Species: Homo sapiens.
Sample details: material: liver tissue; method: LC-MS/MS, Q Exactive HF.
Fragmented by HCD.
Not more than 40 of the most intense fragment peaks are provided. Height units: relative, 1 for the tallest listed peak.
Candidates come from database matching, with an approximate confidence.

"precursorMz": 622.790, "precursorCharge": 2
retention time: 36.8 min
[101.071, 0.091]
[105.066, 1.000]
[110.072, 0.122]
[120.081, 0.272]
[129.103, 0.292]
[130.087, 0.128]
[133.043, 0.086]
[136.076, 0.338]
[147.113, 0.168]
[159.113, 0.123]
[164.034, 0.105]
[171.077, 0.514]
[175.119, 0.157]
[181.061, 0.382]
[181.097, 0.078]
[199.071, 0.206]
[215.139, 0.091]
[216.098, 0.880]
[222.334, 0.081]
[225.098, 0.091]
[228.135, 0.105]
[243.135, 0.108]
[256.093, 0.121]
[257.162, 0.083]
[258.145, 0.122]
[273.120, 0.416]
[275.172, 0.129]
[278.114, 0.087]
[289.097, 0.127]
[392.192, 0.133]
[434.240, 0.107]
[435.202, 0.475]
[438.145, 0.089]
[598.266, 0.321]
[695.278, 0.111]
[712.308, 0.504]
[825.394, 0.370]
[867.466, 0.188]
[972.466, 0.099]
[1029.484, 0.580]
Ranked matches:
- SQGFINYC(+57.02)QK: 0.99
Modified residues: carbamidomethylation on C8
Elemental formula: C54H81N15O17S
Share of listed intensity explained: 65%
Cleavages seen: 8 of 9
Protein match: Protein transport protein Sec31A (SEC31A, O94979)
Interpreted peaks:
[101.071, 0.091] imm(Q)
[105.066, 1.000] n/a
[110.072, 0.122] n/a
[120.081, 0.272] imm(F)
[129.103, 0.292] y1-H2O
[130.087, 0.128] y1-NH3
[133.043, 0.086] imm(C(cam))
[136.076, 0.338] imm(Y)
[147.113, 0.168] y1
[159.113, 0.123] n/a
[164.034, 0.105] n/a
[171.077, 0.514] n/a
[175.119, 0.157] n/a
[181.061, 0.382] n/a
[181.097, 0.078] n/a
[199.071, 0.206] b2-NH3
[215.139, 0.091] n/a
[216.098, 0.880] b2
[222.334, 0.081] n/a
[225.098, 0.091] n/a
[228.135, 0.105] internal IN
[243.135, 0.108] n/a
[256.093, 0.121] b3-NH3
[257.162, 0.083] y2-H2O
[258.145, 0.122] y2-NH3
[273.120, 0.416] b3
[275.172, 0.129] y2
[278.114, 0.087] internal NY
[289.097, 0.127] internal C(+57.02)Q
[392.192, 0.133] n/a
[434.240, 0.107] n/a
[435.202, 0.475] y3
[438.145, 0.089] internal NYC(+57.02)
[598.266, 0.321] y4
[695.278, 0.111] y5-NH3
[712.308, 0.504] y5
[825.394, 0.370] y6
[867.466, 0.188] n/a
[972.466, 0.099] y7
[1029.484, 0.580] y8